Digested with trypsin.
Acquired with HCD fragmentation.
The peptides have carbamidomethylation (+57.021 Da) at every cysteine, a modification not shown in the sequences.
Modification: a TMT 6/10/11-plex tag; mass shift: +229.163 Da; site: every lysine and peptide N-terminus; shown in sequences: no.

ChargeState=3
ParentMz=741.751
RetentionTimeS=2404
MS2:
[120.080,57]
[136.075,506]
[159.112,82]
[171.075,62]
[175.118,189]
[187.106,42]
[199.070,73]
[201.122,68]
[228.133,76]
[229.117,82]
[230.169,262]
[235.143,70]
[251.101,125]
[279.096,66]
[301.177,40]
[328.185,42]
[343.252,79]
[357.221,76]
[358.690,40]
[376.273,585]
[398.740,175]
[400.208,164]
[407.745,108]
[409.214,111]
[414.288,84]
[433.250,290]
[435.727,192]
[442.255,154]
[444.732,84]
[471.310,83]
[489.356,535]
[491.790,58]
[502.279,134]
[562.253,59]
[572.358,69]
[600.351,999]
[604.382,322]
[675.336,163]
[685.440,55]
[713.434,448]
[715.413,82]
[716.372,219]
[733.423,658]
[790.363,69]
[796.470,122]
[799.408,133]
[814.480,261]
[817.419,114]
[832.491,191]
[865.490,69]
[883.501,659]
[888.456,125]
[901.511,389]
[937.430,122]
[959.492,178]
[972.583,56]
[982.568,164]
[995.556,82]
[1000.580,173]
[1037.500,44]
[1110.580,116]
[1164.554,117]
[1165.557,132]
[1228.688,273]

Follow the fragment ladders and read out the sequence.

The uncharged mass of the precursor at m/z 741.751 (3+) is 2222.231 Da.

From a start of water plus a proton (19.018), the y ions read from the C-terminal end:
y1 376.273: +357.255 = K(+229.16)
y2 489.356: +113.083 = L/I
y3 604.382: +115.026 = D
y4 733.423: +129.041 = E
y5 832.491: +99.068 = V
y6 995.556: +163.065 = Y
y7 1110.580: +115.024 = D
Difference between MH+ and the last y ion: 1112.66 = a gap, not read here

We read the b series from the N-terminus, starting from a proton (1.007):
b1 343.252: +342.245 = L/I with the terminal +229.16
b2 414.288: +71.036 = A
b3 471.310: +57.022 = G
b4 600.351: +129.041 = E
b5 713.434: +113.083 = L/I
b6 814.480: +101.046 = T
b7 901.511: +87.031 = S
b8 1000.580: +99.069 = V
b10 1228.688: +228.108 = a gap, perhaps D + L/I, or E + V, or M + P

The complement of y 1110.580 lies 113.09 from b 1000.580: L/I

Match = LAGEITSVIDYVEDIK, mass (calc.) = 2222.245 Da. The ladders do not distinguish L from I.

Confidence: 99%
Fragment ions: immonium Y = 136.08, int SV-CO = 159.11, int SV = 187.11, int ID-CO = 201.12, int ID = 229.12, intact tag = 230.17, int DY-CO = 251.10, int DY = 279.10, int VID = 328.19, b1 = 343.25, y1 = 376.27, y5-H2O^2 = 407.75, b2 = 414.29, b3 = 471.31, y2 = 489.36, a4 = 572.36, b4 = 600.35, y3 = 604.38, a5 = 685.44, b5 = 713.43, y4-H2O = 715.41, y4 = 733.42, b6-H2O = 796.47, b6 = 814.48, y5 = 832.49, b7-H2O = 883.50, b7 = 901.51, a8 = 972.58, b8-H2O = 982.57, y6 = 995.56, b8 = 1000.58, y7 = 1110.58, b10 = 1228.69
Probable second peptide in the scan: GTGGVDTAAVGAVFDISNADR [z=3] - y1 = 175.12, b4 = 502.28, y5 = 562.25, y6 = 675.34, b6 = 716.37, y7 = 790.36, b7 = 817.42, b8 = 888.46, y8 = 937.43, b9 = 959.49, y11 = 1164.55